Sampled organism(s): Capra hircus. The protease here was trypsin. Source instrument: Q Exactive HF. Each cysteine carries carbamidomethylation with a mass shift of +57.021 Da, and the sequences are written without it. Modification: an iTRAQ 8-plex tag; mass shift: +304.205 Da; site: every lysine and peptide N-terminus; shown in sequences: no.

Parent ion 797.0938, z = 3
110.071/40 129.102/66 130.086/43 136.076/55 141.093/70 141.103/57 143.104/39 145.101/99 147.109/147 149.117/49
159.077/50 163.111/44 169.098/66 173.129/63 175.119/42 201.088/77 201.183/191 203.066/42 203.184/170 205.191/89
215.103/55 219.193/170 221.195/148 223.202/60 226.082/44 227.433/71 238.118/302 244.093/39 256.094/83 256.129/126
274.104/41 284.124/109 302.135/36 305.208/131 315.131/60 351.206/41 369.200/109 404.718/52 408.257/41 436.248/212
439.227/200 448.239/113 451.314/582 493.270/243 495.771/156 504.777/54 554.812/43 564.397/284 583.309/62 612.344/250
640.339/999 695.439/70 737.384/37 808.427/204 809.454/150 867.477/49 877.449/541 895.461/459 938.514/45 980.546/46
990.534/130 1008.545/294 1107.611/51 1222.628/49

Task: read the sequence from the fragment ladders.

The precursor, m/z 797.0938 with charge state 3+, has neutral mass 2388.260 Da.

Starting from water plus a proton (19.018), the y series reads from the C-terminus:
y1 451.314: +432.296 = K(+304.21)
y2 564.397: +113.083 = L/I
y3 695.439: +131.042 = M
y5 938.514: +243.075 = a mass that would fit D + Q, or E + N
Between the last y ion and the whole peptide (MH+): 1450.75 = an unresolved gap

b ions: N-terminus first, starting mass one proton (1.007):
b1 436.248: +435.241 = M with the terminal +304.21
b2 493.270: +57.022 = G
b3 640.339: +147.069 = F
b4 737.384: +97.045 = P
b5 808.427: +71.043 = A
b6 895.461: +87.034 = S
b7 1008.545: +113.084 = L/I
b8 1107.611: +99.066 = V
b9 1222.628: +115.017 = D

Between the cleavages of b 1222.628 and y 938.514, by the precursor mass: 229.13 = an unresolved gap

So far the sequence reads MGFPASLVD[229.13 Da][243.075 Da]MLK, with masses in place of the unread parts. Any L could be I.

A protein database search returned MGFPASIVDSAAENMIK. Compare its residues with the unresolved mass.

The gap of 229.13 is SAA, calculated 229.106.
The gap of 243.075 is EN, calculated 243.086.
Peptide mass: 2388.264 Da (calculated).

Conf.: 99%
Peak labels:
203.066 → int(DS)
215.103 → int(VD)
238.118 → int(PAS-H2O)
256.129 → int(PAS)
305.208 → tag ion
408.257 → a1
436.248 → b1
451.314 → y1
493.270 → b2
564.397 → y2
612.344 → a3
640.339 → b3
695.439 → y3
737.384 → b4
808.427 → b5
877.449 → b6-H2O
895.461 → b6
938.514 → y5
980.546 → a7
990.534 → b7-H2O
1008.545 → b7
1107.611 → b8
1222.628 → b9